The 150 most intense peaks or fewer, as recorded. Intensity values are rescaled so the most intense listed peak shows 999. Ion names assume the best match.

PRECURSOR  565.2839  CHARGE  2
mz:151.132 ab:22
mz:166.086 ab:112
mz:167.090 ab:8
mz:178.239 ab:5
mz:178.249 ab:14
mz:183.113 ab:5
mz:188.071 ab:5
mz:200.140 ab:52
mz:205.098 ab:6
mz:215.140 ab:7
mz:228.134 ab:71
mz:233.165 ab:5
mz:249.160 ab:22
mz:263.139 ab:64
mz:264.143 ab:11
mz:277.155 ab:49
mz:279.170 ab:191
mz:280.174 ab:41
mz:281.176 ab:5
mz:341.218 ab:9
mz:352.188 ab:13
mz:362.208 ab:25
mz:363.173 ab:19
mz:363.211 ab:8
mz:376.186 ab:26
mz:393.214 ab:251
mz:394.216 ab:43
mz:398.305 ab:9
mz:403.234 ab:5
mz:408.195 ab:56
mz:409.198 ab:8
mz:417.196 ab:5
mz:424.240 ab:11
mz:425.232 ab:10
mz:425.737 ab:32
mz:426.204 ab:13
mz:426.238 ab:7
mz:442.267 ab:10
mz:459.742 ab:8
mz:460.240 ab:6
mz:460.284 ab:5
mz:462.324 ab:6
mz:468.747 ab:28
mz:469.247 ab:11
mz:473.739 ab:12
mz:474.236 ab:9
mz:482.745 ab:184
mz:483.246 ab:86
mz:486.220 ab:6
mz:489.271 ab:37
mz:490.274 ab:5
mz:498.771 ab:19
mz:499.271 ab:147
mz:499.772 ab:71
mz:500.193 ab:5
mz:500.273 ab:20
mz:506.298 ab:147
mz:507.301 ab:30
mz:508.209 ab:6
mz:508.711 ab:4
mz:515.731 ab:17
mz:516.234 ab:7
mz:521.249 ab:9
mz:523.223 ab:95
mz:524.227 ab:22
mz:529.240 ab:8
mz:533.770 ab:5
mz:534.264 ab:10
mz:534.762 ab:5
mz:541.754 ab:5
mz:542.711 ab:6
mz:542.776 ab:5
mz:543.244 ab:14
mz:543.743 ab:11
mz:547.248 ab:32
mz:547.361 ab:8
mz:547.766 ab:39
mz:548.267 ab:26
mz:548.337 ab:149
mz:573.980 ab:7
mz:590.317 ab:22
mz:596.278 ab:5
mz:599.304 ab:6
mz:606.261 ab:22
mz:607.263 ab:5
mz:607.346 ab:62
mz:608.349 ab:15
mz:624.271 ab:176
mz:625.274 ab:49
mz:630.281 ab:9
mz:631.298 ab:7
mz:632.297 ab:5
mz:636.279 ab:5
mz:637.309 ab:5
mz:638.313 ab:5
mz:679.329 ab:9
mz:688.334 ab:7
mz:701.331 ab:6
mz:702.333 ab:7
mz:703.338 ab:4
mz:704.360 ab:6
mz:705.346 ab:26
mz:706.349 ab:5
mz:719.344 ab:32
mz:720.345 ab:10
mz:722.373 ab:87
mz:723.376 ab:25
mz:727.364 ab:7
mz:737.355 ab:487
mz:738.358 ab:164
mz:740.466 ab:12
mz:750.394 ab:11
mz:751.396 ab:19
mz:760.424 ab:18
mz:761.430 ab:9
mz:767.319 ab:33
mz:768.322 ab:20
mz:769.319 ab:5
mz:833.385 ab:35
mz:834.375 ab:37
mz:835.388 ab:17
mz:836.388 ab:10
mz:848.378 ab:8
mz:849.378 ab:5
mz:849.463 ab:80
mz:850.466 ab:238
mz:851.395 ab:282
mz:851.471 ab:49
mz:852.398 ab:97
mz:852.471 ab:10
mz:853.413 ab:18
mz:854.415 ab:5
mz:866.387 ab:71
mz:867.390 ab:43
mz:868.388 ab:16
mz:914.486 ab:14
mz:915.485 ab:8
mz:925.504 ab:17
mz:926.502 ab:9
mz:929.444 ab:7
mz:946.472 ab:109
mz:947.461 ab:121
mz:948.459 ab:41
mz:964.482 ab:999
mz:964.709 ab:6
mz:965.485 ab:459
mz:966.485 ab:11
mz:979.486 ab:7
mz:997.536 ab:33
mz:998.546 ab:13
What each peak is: {"166.086": "y1 +F", "279.170": "y2 +I", "393.214": "y3 +N", "506.298": "y4 +L", "607.346": "y5 +T", "722.373": "y6 +D", "853.413": "y7 +M", "277.155": "b2 +IY", "408.195": "b3 +M", "523.223": "b4 +D", "624.271": "b5 +T", "737.355": "b6 +L", "851.395": "b7 +N", "964.482": "b8 +I", "376.186": "y3-17", "489.271": "y4-17", "590.317": "y5-17", "704.360": "y6-18", "705.346": "y6-17", "606.261": "b5-18", "719.344": "b6-18", "833.385": "b7-18", "834.375": "b7-17", "946.472": "b8-18", "947.461": "b8-17", "249.160": "a2", "596.278": "a5", "200.140": "LN-28 internal", "215.140": "TL internal", "228.134": "LN internal", "341.218": "LNI internal", "442.267": "TLNI internal", "167.090": "y1 isotope", "280.174": "y2 isotope", "281.176": "y2 2nd isotope", "394.216": "y3 isotope", "409.198": "b3 isotope", "490.274": "y4-17 isotope", "507.301": "y4 isotope", "524.227": "b4 isotope", "607.263": "b5-18 isotope", "608.349": "y5 isotope", "625.274": "b5 isotope", "706.349": "y6-17 isotope", "720.345": "b6-18 isotope", "723.376": "y6 isotope", "738.358": "b6 isotope", "852.398": "b7 isotope", "854.415": "y7 isotope", "948.459": "b8-17 isotope", "965.485": "b8 isotope", "966.485": "b8 2nd isotope"}
Peptide call: IYMDTLNIF [99%]
Elemental formula: C53H80N10O15S; Theoretical neutral mass: 1128.5525 Da; Mass error: +0.6 ppm; Matched intensity: 69%; Bond coverage: 7 of 8; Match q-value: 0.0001; Taxon: Homo sapiens; Observed mass: 1128.553 Da

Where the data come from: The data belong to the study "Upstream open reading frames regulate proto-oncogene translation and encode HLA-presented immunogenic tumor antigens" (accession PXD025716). The sample under study is from Homo sapiens. Sample conditions: material: CD34-enriched hematopoietic progenitor cells from mobilized blood; clinical group: benign (no hematological malignancy); extract: HLA class I peptides (W6/32 immunoaffinity); method: nano-LC-MS/MS, Orbitrap Fusion Lumos, CID, positive. Digestion: none; peptides measured without protease treatment. Fragmentation technique: CID.